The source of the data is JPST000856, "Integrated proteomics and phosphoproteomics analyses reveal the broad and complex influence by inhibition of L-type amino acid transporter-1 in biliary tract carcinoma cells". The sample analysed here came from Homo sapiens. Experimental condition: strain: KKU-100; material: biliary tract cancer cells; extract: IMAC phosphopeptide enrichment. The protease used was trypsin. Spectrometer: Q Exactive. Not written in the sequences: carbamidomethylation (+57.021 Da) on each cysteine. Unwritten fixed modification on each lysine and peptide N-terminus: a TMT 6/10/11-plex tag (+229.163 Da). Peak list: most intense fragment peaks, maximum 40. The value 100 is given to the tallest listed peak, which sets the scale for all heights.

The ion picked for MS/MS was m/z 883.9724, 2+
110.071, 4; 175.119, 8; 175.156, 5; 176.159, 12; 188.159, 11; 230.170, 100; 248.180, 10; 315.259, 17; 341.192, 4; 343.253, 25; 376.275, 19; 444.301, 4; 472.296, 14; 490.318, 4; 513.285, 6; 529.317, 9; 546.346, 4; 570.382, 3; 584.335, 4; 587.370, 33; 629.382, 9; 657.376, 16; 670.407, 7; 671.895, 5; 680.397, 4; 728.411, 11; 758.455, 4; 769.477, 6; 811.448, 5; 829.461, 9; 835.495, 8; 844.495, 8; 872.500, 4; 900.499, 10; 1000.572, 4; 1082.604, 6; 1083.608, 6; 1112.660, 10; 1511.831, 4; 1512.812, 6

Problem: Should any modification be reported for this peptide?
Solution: Yes, this peptide has phosphorylation on T9.

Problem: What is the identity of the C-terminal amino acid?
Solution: Lysine, K.

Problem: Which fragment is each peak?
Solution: y1 at 376.275, y2 at 490.318, y3 at 587.370, b1 at 343.253, b2 at 472.296, b3 at 529.317, b4 at 657.376, b5 at 728.411, b6 at 829.461, b7 at 900.499, y4-H3PO4 at 670.407, y5-H3PO4 at 769.477, b6-H2O at 811.448, b9-H3PO4 at 1082.604, a1 at 315.259, a2 at 444.301, a4 at 629.382, a7 at 872.500, cleaved tag at 230.170, b9-H3PO4 isotope at 1083.608

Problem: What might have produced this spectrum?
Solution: LEGQATAVT[Phospho]PNK
Reliability: 99%

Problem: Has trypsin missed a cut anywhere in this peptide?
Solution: No missed cleavages.

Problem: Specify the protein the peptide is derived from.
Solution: Oxysterol-binding protein-related protein 11 (OSBPL11, Q9BXB4), residues 19 to 30.

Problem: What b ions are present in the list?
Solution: b1, b2, b3, b4, b5, b6 and b7.